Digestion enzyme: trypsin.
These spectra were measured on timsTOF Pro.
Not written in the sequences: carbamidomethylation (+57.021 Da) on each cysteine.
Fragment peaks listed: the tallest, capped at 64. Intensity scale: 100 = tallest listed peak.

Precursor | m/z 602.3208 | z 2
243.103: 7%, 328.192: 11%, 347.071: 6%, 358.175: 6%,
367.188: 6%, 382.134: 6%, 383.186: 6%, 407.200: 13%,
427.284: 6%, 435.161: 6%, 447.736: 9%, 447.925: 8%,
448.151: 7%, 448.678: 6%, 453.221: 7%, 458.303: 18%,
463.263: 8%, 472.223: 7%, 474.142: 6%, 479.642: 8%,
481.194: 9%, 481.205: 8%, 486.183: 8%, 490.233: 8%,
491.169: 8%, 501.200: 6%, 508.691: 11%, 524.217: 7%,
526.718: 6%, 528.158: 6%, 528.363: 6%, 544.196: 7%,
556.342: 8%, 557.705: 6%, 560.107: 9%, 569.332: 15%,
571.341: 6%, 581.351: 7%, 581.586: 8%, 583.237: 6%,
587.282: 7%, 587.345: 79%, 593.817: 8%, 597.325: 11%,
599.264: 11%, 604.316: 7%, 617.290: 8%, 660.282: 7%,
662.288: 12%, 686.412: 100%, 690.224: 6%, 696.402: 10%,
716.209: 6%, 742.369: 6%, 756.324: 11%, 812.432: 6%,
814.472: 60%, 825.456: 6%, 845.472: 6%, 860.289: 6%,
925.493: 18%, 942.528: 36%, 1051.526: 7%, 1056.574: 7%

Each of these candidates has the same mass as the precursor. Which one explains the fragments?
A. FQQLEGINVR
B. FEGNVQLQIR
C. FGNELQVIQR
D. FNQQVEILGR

The peptide is FNQQVEILGR (D). Match counts for b and y ions: 1 for A, 1 for B, 1 for C and 6 for D.

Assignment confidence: near certain
Peak labels: y3-NH3 = 328.192; y4 = 458.303; b4-NH3 = 501.200; y5-H2O = 569.332; y5 = 587.345; b5 = 617.290; y6 = 686.412; y7 = 814.472; y8-NH3 = 925.493; y8 = 942.528; y9 = 1056.574